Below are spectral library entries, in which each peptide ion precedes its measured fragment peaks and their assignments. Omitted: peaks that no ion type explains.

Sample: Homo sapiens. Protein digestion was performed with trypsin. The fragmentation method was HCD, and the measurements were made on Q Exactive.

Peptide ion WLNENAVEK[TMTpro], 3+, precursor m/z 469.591
102.0551 = 22 "immonium E"
159.0913 = 52 "immonium W"
186.0869 = 6 "int. NA"
216.0974 = 7 "int. NE-CO"
226.0817 = 16 "int. NE-H2O"
226.1632 = 10 "y1²⁺"
228.1337 = 9 "int. LN"
244.0923 = 29 "int. NE"
272.1751 = 30 "a2"
281.6789 = 9 "y2-H2O²⁺"
297.1185 = 5 "int. ENA-H2O"
300.1698 = 14 "b2"
305.2136 = 25 "whole tag"
315.1293 = 6 "int. ENA"
340.1244 = 6 "int. NEN-H2O"
357.1757 = 6 "int. LNE"
358.1349 = 24 "int. NEN"
397.1866 = 7 "b3-NH3"
414.2128 = 14 "b3"
429.1720 = 21 "int. NENA"
451.3190 = 88 "y1"
526.2297 = 7 "b4-NH3"
543.2551 = 11 "b4"
562.3508 = 25 "y2-H2O"
580.3613 = 100 "y2"
640.2711 = 7 "b5-NH3"
657.2933 = 5 "b5"
679.4298 = 8 "y3"
711.3074 = 9 "b6-NH3"
728.3342 = 13 "b6"
Conf.: 0.99

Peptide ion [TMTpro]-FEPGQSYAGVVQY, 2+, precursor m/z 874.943
101.0712 = 8 "immonium Q"
136.0755 = 60 "immonium Y"
155.0811 = 3 "int. PG"
157.0969 = 3 "int. GV"
182.0810 = 14 "y1"
200.1387 = 3 "int. VQ-CO"
207.1126 = 3 "int. YA-CO"
223.1074 = 8 "int. SY-CO"
228.1340 = 26 "int. VQ"
235.1073 = 6 "int. YA"
251.1022 = 6 "int. SY"
283.1394 = 15 "int. PGQ"
292.1284 = 48 "y2-H2O"
293.1125 = 27 "y2-NH3"
305.2135 = 6 "whole tag"
310.1391 = 7 "y2"
322.1390 = 3 "int. SYA"
370.1719 = 5 "int. PGQS"
379.1608 = 3 "int. QSY"
424.2875 = 6 "a1"
452.2822 = 26 "b1"
553.3295 = 10 "a2"
581.3244 = 100 "b2"
678.3763 = 3 "b3"
717.3871 = 3 "b4-H2O"
735.3983 = 16 "b4"
835.4615 = 6 "a5"
863.4567 = 24 "b5"
932.4785 = 28 "b6-H2O"
950.4893 = 24 "b6"
1085.5583 = 4 "a7"
1095.5444 = 3 "b7-H2O"
1113.5538 = 6 "b7"
1184.5918 = 6 "b8"
1241.6106 = 11 "b9"
Conf.: 0.99

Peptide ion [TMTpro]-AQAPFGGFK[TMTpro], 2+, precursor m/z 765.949
120.0810 = 4 "immonium F"
200.1029 = 4 "int. QA"
217.1334 = 6 "int. PF-CO"
245.1281 = 3 "int. PF"
302.1503 = 3 "int. PFG"
305.2140 = 29 "whole tag"
348.2565 = 23 "a1"
359.1711 = 5 "int. PFGG"
376.2513 = 68 "b1"
451.3196 = 36 "y1"
476.3152 = 18 "a2"
504.3098 = 100 "b2"
506.2410 = 3 "int. PFGGF"
547.3522 = 24 "a3"
558.3155 = 4 "b3-NH3"
575.3471 = 67 "b3"
598.3881 = 11 "y2"
655.4098 = 15 "y3"
672.3998 = 3 "b4"
712.4308 = 34 "y4"
791.4735 = 6 "a5"
819.4675 = 8 "b5"
859.5010 = 9 "y5"
876.4893 = 6 "b6"
933.5096 = 7 "b7"
956.5521 = 70 "y6"
1027.5884 = 17 "y7"
1052.5881 = 4 "a8"
1080.5757 = 4 "b8"
1138.6227 = 4 "y8-NH3"
1155.6501 = 5 "y8"
Conf.: 0.99

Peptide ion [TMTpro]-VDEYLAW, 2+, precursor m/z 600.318
102.0553 = 4 "immonium E"
136.0757 = 54 "immonium Y"
159.0916 = 22 "immonium W"
187.0866 = 3 "y1-H2O"
205.0971 = 54 "y1"
245.0766 = 2 "int. DE"
258.1233 = 2 "y2-H2O"
276.1342 = 19 "y2"
305.2140 = 7 "whole tag"
376.2878 = 8 "a1"
404.2827 = 17 "b1"
519.3097 = 36 "b2"
620.3572 = 17 "a3"
648.3519 = 100 "b3"
783.4202 = 35 "a4"
793.4044 = 1 "b4-H2O"
811.4152 = 68 "b4"
896.5047 = 4 "a5"
924.4997 = 10 "b5"
995.5363 = 2 "b6"
Conf.: 0.99